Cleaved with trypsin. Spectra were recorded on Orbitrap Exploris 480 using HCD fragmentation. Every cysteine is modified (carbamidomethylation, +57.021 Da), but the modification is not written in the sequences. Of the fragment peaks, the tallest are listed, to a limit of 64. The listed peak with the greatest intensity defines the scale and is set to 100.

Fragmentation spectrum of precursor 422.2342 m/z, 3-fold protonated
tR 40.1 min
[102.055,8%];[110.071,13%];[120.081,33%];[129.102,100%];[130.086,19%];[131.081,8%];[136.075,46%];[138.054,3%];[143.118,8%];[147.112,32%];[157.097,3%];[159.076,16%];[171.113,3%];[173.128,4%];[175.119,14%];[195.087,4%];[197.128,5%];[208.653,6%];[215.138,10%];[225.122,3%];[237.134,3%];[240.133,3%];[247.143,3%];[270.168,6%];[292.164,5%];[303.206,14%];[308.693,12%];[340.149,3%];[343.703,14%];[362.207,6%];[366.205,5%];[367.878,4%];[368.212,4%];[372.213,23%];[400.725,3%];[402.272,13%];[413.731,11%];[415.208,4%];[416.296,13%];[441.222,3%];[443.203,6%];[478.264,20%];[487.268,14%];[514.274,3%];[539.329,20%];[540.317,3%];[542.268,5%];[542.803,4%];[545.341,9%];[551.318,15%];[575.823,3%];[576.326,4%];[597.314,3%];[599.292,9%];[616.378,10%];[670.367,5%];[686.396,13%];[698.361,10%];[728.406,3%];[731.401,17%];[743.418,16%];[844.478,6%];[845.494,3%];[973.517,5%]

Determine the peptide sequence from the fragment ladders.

The precursor sits at m/z 422.2342 with charge 3+, so the neutral mass is 1263.681 Da.

The y ladder begins at 19.018 (water plus a proton) and is read from the C-terminus:
y1 175.119: +156.101 = R
y3 416.296: +241.177 = possibly K + L/I (order not shown)
y4 545.341: +129.045 = E
y5 616.378: +71.037 = A
y6 731.401: +115.023 = D
y7 844.478: +113.077 = L/I
y8 973.517: +129.039 = E
Taking the last y ion from MH+ leaves 291.17 = possibly K + Y (order not shown)

These steps get as far as {291.17}ELDAE{241.177}R, leaving the gaps open. Leu and Ile weigh the same, so both are written L.

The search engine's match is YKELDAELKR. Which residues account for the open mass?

291.17 Da is YK, whose residues add up to 291.158.
241.177 Da is LK, whose residues add up to 241.179.
Whole peptide: calculated 1263.682 Da, measured 1263.681.

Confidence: firm, 99%
Annotated peaks:
102.055 → imm(E)
136.075 → imm(Y)
175.119 → y1
208.653 → y3(2+)
292.164 → b2
308.693 → y5(2+)
366.205 → y6(2+)
367.878 → y9(3+)
368.212 → y9(3+) M+1
416.296 → y3
478.264 → y8-H2O(2+)
487.268 → y8(2+)
542.803 → y9-NH3(2+)
545.341 → y4
551.318 → y9(2+)
616.378 → y5
731.401 → y6
844.478 → y7
973.517 → y8